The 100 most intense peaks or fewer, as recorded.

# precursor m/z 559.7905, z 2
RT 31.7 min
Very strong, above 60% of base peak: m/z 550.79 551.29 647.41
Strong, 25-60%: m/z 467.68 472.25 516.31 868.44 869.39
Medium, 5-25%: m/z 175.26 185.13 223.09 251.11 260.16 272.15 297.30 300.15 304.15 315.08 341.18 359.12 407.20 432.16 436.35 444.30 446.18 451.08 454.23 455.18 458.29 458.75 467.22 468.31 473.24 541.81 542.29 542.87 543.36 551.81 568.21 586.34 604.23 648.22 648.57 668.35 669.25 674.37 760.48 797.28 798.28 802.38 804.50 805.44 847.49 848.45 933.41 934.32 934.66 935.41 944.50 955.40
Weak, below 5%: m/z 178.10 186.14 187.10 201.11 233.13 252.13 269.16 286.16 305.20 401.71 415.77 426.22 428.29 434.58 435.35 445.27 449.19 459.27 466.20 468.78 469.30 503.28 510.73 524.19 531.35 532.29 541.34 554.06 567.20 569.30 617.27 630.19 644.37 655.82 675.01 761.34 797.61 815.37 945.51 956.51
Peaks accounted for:
y1+ +R: 175.26
y2+ +E: 304.15
y3+ +Q: 432.16
y5+ +SQ: 647.41
y6+ +L: 760.48
y7+ +S: 847.49
y8+ +S: 934.32
y8++: 467.68
b2+ +AL: 185.13
b3+ +S: 272.15
b4+ +S: 359.12
b5+ +L: 472.25
b8+ +SQQ: 815.37
b9+ +E: 944.50
y2-H2O+: 286.16
b4-H2O+: 341.18
b5-H2O+: 454.23
b6-H2O+: 541.34
b8-H2O+: 797.28
p-H2O++: 550.79
b5-H2O+ 13C: 455.18
b5+ 13C: 473.24
y5+ 13C: 648.22
y6+ 13C: 761.34
b9+ 13C: 945.51
Peptide candidates:
1. ALSSLSQQER (99%)
Calculated monoisotopic mass: 1117.5728 Da
Error: -5.6 ppm
Bond coverage: 7 of 9
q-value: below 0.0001
Organism: Prymnesium parvum
Neutral mass: 1117.566 Da
Residues the ladder does not order: A1-L2, S6-Q7

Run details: The sample was taken from Prymnesium parvum. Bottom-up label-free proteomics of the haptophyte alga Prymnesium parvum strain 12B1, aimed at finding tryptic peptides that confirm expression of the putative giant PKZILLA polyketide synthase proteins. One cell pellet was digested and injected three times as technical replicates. Conditions of this sample: strain: 12B1; material: lyophilized cell pellet; extract: tryptic peptides (urea/SDS lysate). The digestion used trypsin. The spectra come from Orbitrap Fusion, and fragmentation was by CID. Low-resolution MS/MS; allow 0.5 m/z on fragment masses.